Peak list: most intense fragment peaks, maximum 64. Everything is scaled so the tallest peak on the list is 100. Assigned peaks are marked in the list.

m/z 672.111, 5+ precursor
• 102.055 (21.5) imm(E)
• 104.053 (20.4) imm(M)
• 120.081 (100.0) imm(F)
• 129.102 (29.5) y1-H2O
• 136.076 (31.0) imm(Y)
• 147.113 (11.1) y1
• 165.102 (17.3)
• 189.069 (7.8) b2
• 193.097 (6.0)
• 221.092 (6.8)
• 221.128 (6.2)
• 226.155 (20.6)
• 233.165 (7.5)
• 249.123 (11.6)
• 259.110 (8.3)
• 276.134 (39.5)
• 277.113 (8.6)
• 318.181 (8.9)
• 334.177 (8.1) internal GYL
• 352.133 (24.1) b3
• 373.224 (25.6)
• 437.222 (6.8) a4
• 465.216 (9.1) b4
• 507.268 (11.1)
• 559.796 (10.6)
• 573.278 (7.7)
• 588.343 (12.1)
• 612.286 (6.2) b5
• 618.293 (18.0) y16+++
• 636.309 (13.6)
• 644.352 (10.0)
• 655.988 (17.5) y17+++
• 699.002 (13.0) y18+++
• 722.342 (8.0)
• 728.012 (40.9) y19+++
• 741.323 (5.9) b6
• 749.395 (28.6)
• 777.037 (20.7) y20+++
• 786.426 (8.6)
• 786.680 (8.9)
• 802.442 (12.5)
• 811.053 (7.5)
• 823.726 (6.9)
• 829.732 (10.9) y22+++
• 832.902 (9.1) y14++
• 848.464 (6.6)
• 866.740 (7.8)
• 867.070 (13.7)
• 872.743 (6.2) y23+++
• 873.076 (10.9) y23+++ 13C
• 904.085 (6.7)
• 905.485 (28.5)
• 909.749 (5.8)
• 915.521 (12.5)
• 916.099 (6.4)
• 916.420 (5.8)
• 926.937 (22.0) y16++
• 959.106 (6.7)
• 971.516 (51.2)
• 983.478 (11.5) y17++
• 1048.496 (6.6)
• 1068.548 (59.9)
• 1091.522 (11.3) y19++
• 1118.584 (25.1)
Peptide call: MGYLFEEGTFSEIGMHVRHNCHNFGMGKK
How sure: very high, 99%
PTMs: none | Bond coverage: 13 of 28 | Protein: Carboxyl transferase (Amuc_0201, B2UM96) | Order taken from the database: M1-G2, G8-T9, G14-M15, H16-K28
Probably co-isolated: FQYGVLEGQFR, 2+, precursor 672.34. Ions: b2 276.134, y4 507.268, y5 636.309, y6 749.395, y7 848.464, y8 905.485, y9 1068.548

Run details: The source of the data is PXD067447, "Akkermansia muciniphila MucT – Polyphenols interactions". Origin (species): Akkermansia muciniphila ATCC BAA-835. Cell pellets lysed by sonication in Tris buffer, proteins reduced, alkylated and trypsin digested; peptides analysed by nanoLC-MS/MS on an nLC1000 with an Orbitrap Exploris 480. Conditions of this sample: strain: MucT (ATCC BAA-835); material: cells; medium: basal medium; treatment: vehicle control; time: 21 h. Digestion protease: trypsin. The fragmentation method was HCD, and the measurements were made on Orbitrap Exploris 480.